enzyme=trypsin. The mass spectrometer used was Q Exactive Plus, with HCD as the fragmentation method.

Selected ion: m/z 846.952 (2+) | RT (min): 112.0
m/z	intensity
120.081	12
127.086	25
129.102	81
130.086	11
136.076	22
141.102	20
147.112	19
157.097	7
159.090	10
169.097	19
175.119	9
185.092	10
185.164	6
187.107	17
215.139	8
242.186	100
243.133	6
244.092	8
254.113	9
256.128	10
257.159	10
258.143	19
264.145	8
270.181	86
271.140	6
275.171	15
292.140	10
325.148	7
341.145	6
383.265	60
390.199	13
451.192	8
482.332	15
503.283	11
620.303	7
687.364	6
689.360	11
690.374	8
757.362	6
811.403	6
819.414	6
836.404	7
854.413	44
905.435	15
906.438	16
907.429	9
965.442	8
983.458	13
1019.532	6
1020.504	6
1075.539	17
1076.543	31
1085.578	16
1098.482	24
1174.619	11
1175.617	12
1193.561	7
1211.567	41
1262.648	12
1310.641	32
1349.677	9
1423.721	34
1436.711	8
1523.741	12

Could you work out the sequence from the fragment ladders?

Given a precursor m/z of 846.952 and a charge of 2+, the neutral mass equals 1691.889 Da.

y-ion series, C-terminus onward, starting at 19.018 (water plus a proton):
y1 147.112: +128.094 = K
y? 620.303: +473.191 = a stretch of undetermined residues
y? 757.362: +137.059 = H
y? 854.413: +97.051 = P
y? 983.458: +129.045 = E
y? 1098.482: +115.024 = D
y? 1211.567: +113.085 = L/I
y? 1310.641: +99.074 = V
y? 1423.721: +113.080 = L/I
Mass difference, last y ion to MH+: 269.18 = a gap that may be L/I + R (this step gives no order)

Reading the b ions from the N-terminus, with a proton (1.007) as the start:
b1 157.097: +156.090 = V with the terminal +57.02
b2 270.181: +113.084 = L/I
b3 383.265: +113.084 = L/I
b4 482.332: +99.067 = V

Together the steps give [+57.0215]-VLLVLDEPH[473.191]K, with each open stretch written as its mass. Leu and Ile weigh the same, so both are written L.

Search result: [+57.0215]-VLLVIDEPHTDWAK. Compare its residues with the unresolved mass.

Gap 473.191 -> TDWA (473.191)
Its calculated mass is 1691.888 Da, and the precursor gives 1691.889.

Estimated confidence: 90%
Labelled peaks: a1 (129.102), y1-NH3 (130.086), y1 (147.112), b1 (157.097), W immonium (159.090), a2 (242.186), b2 (270.181), b3 (383.265), PHTD internal (451.192), b4 (482.332), y5 (620.303), y6 (757.362), y7-H2O (836.404), y7 (854.413), y8-H2O (965.442), y8 (983.458), y9 (1098.482), y10-H2O (1193.561), y10 (1211.567), y11 (1310.641), y12 (1423.721)